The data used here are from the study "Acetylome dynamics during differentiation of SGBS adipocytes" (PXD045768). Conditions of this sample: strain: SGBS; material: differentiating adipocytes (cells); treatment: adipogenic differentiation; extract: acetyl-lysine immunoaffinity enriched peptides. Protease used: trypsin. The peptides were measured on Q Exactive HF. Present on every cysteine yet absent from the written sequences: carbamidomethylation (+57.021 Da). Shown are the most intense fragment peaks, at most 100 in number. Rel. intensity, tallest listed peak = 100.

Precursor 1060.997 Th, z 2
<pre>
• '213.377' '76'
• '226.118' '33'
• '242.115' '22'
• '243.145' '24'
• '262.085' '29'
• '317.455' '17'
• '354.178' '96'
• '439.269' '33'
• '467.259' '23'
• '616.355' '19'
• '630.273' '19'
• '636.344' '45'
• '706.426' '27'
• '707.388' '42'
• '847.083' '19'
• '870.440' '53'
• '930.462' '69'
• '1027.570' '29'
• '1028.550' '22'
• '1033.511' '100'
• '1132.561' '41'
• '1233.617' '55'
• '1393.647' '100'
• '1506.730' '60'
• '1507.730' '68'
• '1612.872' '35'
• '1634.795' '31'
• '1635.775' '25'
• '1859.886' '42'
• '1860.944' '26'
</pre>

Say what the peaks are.
636.344 y5 | 707.388 y6 +A | 870.440 y7 +Y | 1033.511 y8 +Y | 1132.561 y9 +V | 1233.617 y10 +T | 1393.647 y11 +C | 1506.730 y12 +L | 1634.795 y13 +Q | 1859.886 y16 +PGA | 930.462 y16^2 | 262.085 b2 +TC | 226.118 int(PGA) | 354.178 int(PGAQ) | 467.259 int(PGAQL) | 1507.730 y12 isotope

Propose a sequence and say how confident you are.
TCPGAQLCTVYYASLNFR
Reliability: firm

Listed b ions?
b2.

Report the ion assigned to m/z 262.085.
m/z 262.085, ion b2, the first 2 residues (TC), charge 1+.

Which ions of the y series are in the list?
y5, y6, y7, y8, y9, y10, y11, y12, y13 and y16.

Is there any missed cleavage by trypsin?
No, none.